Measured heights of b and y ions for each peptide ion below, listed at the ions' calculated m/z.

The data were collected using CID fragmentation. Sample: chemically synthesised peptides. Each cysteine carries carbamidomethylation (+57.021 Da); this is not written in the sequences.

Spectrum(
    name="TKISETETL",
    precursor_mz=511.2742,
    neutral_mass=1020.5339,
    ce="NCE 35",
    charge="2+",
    m_z=np.array([230.15, 233.15, 280.16, 343.23, 362.19, 395.20, 430.27, 445.73, 463.24, 559.31, 592.28, 660.36, 679.31, 789.40, 792.40, 890.45, 920.49]),
    rel_int=np.array([61, 62, 1, 28, 13, 3, 39, 73, 55, 100, 24, 37, 22, 86, 95, 88, 1]),
    ion=["b2", "y2", "b5++", "b3", "y3", "b7++", "b4", "b8++", "y4", "b5", "y5", "b6", "y6", "b7", "y7", "b8", "y8"]
)

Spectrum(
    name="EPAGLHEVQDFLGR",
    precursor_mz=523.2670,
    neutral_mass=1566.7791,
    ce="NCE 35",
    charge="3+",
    m_z=np.array([173.12, 175.12, 227.10, 232.14, 246.65, 298.14, 303.16, 304.16, 345.22, 355.16, 367.68, 368.19, 417.21, 417.73, 468.25, 481.24, 482.25, 492.29, 538.75, 550.78, 605.30, 607.32, 612.29, 635.83, 668.83, 671.35, 697.34, 735.38, 833.42, 834.45, 963.49, 1076.50]),
    rel_int=np.array([1, 4, 3, 29, 5, 1, 1, 9, 57, 1, 2, 30, 11, 4, 1, 3, 2, 32, 1, 65, 1, 100, 1, 21, 9, 15, 1, 35, 1, 1, 1, 1]),
    ion=["y3++", "y1", "b2", "y2", "y4++", "b3", "b6++", "y5++", "y3", "b4", "b7++", "y6++", "b8++", "y7++", "b5", "b9++", "y8++", "y4", "b10++", "y9++", "b6", "y5", "b11++", "y11++", "b12++", "y12++", "b13++", "y6", "b8", "y7", "y8", "b10"]
)

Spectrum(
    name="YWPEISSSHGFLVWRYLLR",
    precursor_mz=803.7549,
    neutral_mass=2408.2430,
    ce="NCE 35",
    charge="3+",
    m_z=np.array([288.20, 350.15, 401.29, 447.20, 453.77, 503.30, 544.25, 564.35, 576.25, 633.38, 646.29, 661.89, 689.33, 702.83, 720.45, 730.42, 752.37, 773.94, 776.36, 817.45, 845.41, 860.97, 863.39, 906.53, 917.51, 923.46, 950.43, 982.03, 1004.99, 1005.60, 1030.56, 1061.53, 1087.48, 1118.07, 1118.68, 1144.51, 1265.75, 1291.57, 1322.77, 1404.66, 1459.83, 1503.73, 1546.86]),
    rel_int=np.array([1, 8, 1, 1, 1, 1, 1, 1, 1, 1, 1, 1, 2, 1, 1, 2, 1, 2, 2, 3, 1, 9, 1, 1, 8, 1, 1, 3, 1, 1, 100, 1, 1, 1, 1, 1, 1, 1, 1, 1, 1, 1, 1]),
    ion=["y2", "b2", "y3", "b3", "y6++", "y7++", "b9++", "y4", "b4", "y9++", "b11++", "y10++", "b5", "b12++", "y5", "y11++", "b13++", "y12++", "b6", "y13++", "b14++", "y14++", "b7", "y6", "y15++", "b15++", "b8", "y16++", "b16++", "y7", "y17++", "b17++", "b9", "b18++", "y8", "b10", "y9", "b11", "y10", "b12", "y11", "b13", "y12"]
)

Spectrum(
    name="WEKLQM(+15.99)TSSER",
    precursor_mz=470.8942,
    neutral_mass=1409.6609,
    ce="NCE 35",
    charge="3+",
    m_z=np.array([175.12, 196.10, 239.62, 279.16, 290.14, 304.16, 316.13, 343.19, 363.66, 391.19, 416.70, 427.69, 444.22, 467.23, 478.23, 484.23, 510.74, 548.28, 554.26, 557.31, 579.27, 612.80, 618.78, 685.37, 726.31, 832.40, 854.37, 933.45, 967.45]),
    rel_int=np.array([4, 1, 1, 1, 2, 2, 13, 2, 10, 17, 46, 7, 95, 1, 27, 21, 2, 77, 1, 4, 33, 100, 5, 4, 8, 1, 2, 1, 1]),
    ion=["y1", "y3++", "y4++", "b4++", "y5++", "y2", "b2", "b5++", "y6++", "y3", "b6++", "y7++", "b3", "b7++", "y4", "y8++", "b8++", "y9++", "b9++", "b4", "y5", "y10++", "b10++", "b5", "y6", "b6", "y7", "b7", "y8"]
)

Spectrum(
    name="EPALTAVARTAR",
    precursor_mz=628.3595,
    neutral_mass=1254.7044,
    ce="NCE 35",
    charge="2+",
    m_z=np.array([175.12, 227.10, 246.16, 298.14, 337.21, 347.20, 372.73, 411.22, 423.25, 455.26, 479.79, 503.30, 505.79, 512.27, 515.31, 541.30, 563.84, 574.34, 583.31, 673.41, 682.38, 744.45, 753.41, 845.50, 909.52, 958.58, 1010.56, 1029.62, 1081.60, 1126.67]),
    rel_int=np.array([1, 1, 1, 1, 1, 1, 1, 1, 1, 1, 1, 1, 1, 1, 2, 1, 100, 2, 1, 1, 1, 1, 1, 2, 1, 1, 1, 1, 4, 1]),
    ion=["y1", "b2", "y2", "b3", "y6++", "y3", "y7++", "b4", "y8++", "b9++", "y9++", "y4", "b10++", "b5", "y10++", "b11++", "y11++", "y5", "b6", "y6", "b7", "y7", "b8", "y8", "b9", "y9", "b10", "y10", "b11", "y11"]
)

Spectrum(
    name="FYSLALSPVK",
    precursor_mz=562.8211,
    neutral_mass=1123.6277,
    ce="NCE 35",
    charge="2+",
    m_z=np.array([246.18, 272.18, 307.70, 311.14, 343.23, 364.24, 398.17, 407.76, 430.27, 489.29, 511.26, 543.35, 582.29, 614.39, 695.38, 727.47, 782.41, 814.50, 879.46, 977.57, 978.53]),
    rel_int=np.array([1, 1, 1, 30, 14, 1, 16, 1, 53, 1, 4, 25, 7, 29, 27, 13, 8, 100, 1, 2, 6]),
    ion=["y2", "y5++", "y6++", "b2", "y3", "y7++", "b3", "y8++", "y4", "y9++", "b4", "y5", "b5", "y6", "b6", "y7", "b7", "y8", "b8", "y9", "b9"]
)

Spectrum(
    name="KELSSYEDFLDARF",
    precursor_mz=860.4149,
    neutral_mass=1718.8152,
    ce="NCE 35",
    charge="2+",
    m_z=np.array([258.14, 322.19, 371.23, 393.22, 419.20, 442.22, 458.26, 508.25, 545.29, 550.25, 588.27, 621.34, 664.31, 675.30, 708.36, 731.85, 768.40, 777.88, 796.37, 837.40]),
    rel_int=np.array([2, 4, 7, 100, 1, 1, 4, 16, 5, 1, 1, 12, 1, 1, 10, 1, 81, 22, 3, 14]),
    ion=["b2", "y2", "b3", "y3", "b7++", "y7++", "b4", "y4", "b5", "b9++", "y9++", "y5", "b11++", "y11++", "b6", "y12++", "y6", "b13++", "y13++", "b7"]
)

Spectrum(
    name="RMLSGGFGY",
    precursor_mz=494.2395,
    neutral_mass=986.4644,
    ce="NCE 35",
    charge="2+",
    m_z=np.array([182.08, 239.10, 273.15, 288.15, 375.19, 386.17, 401.23, 403.70, 443.19, 488.26, 500.21, 545.29, 587.25, 602.31, 700.33, 749.38, 806.40, 831.37]),
    rel_int=np.array([51, 64, 1, 6, 2, 17, 22, 28, 8, 10, 1, 10, 17, 20, 7, 100, 96, 1]),
    ion=["y1", "y2", "b5++", "b2", "b7++", "y3", "b3", "b8++", "y4", "b4", "y5", "b5", "y6", "b6", "y7", "b7", "b8", "y8"]
)

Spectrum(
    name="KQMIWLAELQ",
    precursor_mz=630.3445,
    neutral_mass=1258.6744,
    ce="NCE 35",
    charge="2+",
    m_z=np.array([257.16, 260.16, 344.19, 388.20, 389.20, 436.25, 460.24, 500.77, 501.29, 557.31, 573.32, 687.36, 759.40, 800.45, 871.49, 872.49, 1000.53, 1003.53, 1113.61, 1131.59]),
    rel_int=np.array([4, 13, 2, 9, 6, 2, 12, 20, 14, 100, 31, 4, 15, 10, 38, 26, 17, 10, 64, 13]),
    ion=["b2", "y2", "b5++", "b3", "y3", "b7++", "y4", "b8++", "b4", "b9++", "y5", "b5", "y6", "b6", "b7", "y7", "b8", "y8", "b9", "y9"]
)

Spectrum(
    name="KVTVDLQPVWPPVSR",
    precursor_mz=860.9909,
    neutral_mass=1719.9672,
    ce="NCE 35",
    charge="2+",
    m_z=np.array([262.15, 329.22, 361.22, 428.29, 441.26, 458.27, 469.27, 533.30, 543.31, 555.32, 589.84, 632.36, 647.35, 656.40, 730.42, 741.40, 784.46, 796.94, 840.47, 881.51, 937.53, 980.58, 1065.58, 1166.66, 1178.67, 1263.71, 1293.69, 1360.76, 1392.76, 1459.83, 1493.81, 1546.86, 1592.88]),
    rel_int=np.array([1, 2, 1, 5, 1, 5, 1, 4, 12, 76, 2, 5, 2, 10, 4, 20, 37, 7, 14, 2, 100, 11, 19, 49, 20, 2, 11, 2, 4, 3, 6, 3, 2]),
    ion=["y2", "b3", "y3", "b4", "b8++", "y4", "y8++", "y9++", "b5", "y5", "y10++", "b11++", "y11++", "b6", "b13++", "y6", "b7", "y14++", "y7", "b8", "y8", "b9", "y9", "b10", "y10", "b11", "y11", "b12", "y12", "b13", "y13", "b14", "y14"]
)

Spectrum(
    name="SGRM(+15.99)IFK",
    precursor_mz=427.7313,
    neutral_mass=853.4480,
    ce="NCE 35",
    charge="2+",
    m_z=np.array([145.06, 147.11, 281.14, 294.18, 301.16, 354.68, 355.70, 384.22, 407.27, 448.20, 554.30, 561.28, 708.35, 710.40, 767.42]),
    rel_int=np.array([1, 16, 1, 24, 4, 8, 2, 3, 5, 5, 2, 40, 100, 1, 1]),
    ion=["b2", "y1", "b5++", "y2", "b3", "b6++", "y5++", "y6++", "y3", "b4", "y4", "b5", "b6", "y5", "y6"]
)

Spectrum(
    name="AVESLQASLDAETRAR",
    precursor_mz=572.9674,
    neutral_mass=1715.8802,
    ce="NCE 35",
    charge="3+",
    m_z=np.array([171.11, 175.12, 246.16, 252.16, 300.16, 352.20, 387.19, 402.26, 409.71, 466.25, 500.27, 503.30, 509.77, 545.29, 609.32, 628.33, 632.35, 665.86, 699.37, 703.38, 709.37, 736.37, 771.89, 773.89, 786.40, 818.41, 823.43, 899.48, 931.50, 1014.51, 1018.53, 1085.55, 1214.59]),
    rel_int=np.array([2, 1, 1, 1, 1, 1, 1, 1, 1, 1, 2, 1, 5, 11, 15, 1, 1, 5, 1, 1, 23, 1, 1, 100, 1, 1, 1, 1, 1, 1, 1, 1, 1]),
    ion=["b2", "y1", "y2", "y4++", "b3", "y6++", "b4", "y3", "y7++", "y8++", "b5", "y4", "y9++", "y10++", "y11++", "b6", "y5", "y12++", "b7", "y6", "y13++", "b14++", "b15++", "y14++", "b8", "y7", "y15++", "b9", "y8", "b10", "y9", "b11", "b12"]
)

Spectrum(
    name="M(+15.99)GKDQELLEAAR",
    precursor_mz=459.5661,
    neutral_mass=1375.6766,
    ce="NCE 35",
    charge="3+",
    m_z=np.array([159.10, 167.08, 175.12, 205.06, 223.62, 246.16, 280.16, 288.63, 317.19, 333.16, 336.71, 353.15, 401.23, 409.69, 446.24, 448.19, 465.26, 466.23, 522.77, 530.75, 559.32, 566.27, 576.24, 586.82, 601.79, 615.33, 672.40, 705.29, 801.45, 818.37, 929.51, 931.46, 1044.53, 1060.50]),
    rel_int=np.array([1, 1, 5, 1, 2, 7, 20, 2, 35, 2, 9, 14, 19, 91, 100, 11, 1, 6, 2, 28, 76, 6, 4, 2, 2, 2, 10, 22, 5, 26, 1, 2, 1, 1]),
    ion=["y3++", "b3++", "y1", "b2", "y4++", "y2", "y5++", "b5++", "y3", "b3", "y6++", "b6++", "y7++", "b7++", "y4", "b4", "y8++", "b8++", "y9++", "b9++", "y5", "b10++", "b5", "y10++", "b11++", "y11++", "y6", "b6", "y7", "b7", "y8", "b8", "y9", "b9"]
)

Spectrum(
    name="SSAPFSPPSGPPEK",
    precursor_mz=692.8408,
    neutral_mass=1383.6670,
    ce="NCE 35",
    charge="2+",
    m_z=np.array([246.11, 276.16, 343.16, 356.19, 373.21, 404.71, 448.23, 470.26, 490.23, 521.76, 527.28, 570.29, 577.26, 605.81, 614.31, 649.32, 674.31, 711.37, 771.37, 808.42, 858.40, 895.45, 915.42, 1012.47, 1042.52, 1109.53, 1139.57, 1210.61, 1238.57]),
    rel_int=np.array([1, 1, 1, 1, 1, 1, 1, 3, 3, 1, 2, 100, 10, 24, 1, 1, 3, 2, 1, 42, 1, 13, 2, 1, 3, 1, 7, 1, 2]),
    ion=["b3", "y2", "b4", "y7++", "y3", "y8++", "y9++", "y4", "b5", "y10++", "y5", "y11++", "b6", "y12++", "y6", "y13++", "b7", "y7", "b8", "y8", "b9", "y9", "b10", "b11", "y10", "b12", "y11", "y12", "b13"]
)